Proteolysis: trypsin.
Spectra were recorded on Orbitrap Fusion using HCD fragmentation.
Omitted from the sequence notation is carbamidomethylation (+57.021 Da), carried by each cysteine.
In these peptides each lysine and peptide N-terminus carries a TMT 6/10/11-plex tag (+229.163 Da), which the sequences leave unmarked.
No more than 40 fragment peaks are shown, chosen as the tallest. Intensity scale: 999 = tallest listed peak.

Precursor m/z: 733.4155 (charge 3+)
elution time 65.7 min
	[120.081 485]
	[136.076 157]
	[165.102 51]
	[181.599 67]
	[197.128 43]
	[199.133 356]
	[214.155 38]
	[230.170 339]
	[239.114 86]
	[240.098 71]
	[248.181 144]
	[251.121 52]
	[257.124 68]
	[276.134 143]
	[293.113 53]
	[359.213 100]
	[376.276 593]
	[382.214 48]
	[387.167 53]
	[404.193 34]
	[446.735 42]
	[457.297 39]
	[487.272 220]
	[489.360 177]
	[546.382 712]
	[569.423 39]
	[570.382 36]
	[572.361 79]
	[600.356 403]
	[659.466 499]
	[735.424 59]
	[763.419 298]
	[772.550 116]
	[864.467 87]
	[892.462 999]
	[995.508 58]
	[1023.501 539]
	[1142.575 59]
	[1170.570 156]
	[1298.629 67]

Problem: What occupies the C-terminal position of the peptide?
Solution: That is lysine (K).

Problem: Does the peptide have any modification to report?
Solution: Modifications to report: none.

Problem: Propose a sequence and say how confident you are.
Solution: EQLYEMFQQILGIK - 0.99

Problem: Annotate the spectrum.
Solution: {"y1": 376.276, "y2": 489.360, "y3": 546.382, "y4": 659.466, "y5": 772.550, "b1": 359.213, "b2": 487.272, "b3": 600.356, "b4": 763.419, "b5": 892.462, "b6": 1023.501, "b7": 1170.570, "b8": 1298.629, "a3": 572.361, "a4": 735.424, "a5": 864.467, "a6": 995.508, "a7": 1142.575, "internal QQ": 257.124, "internal FQ": 276.134, "internal YE": 293.113, "internal FQQ": 404.193, "imm F": 120.081, "imm Y": 136.076, "intact tag": 230.170}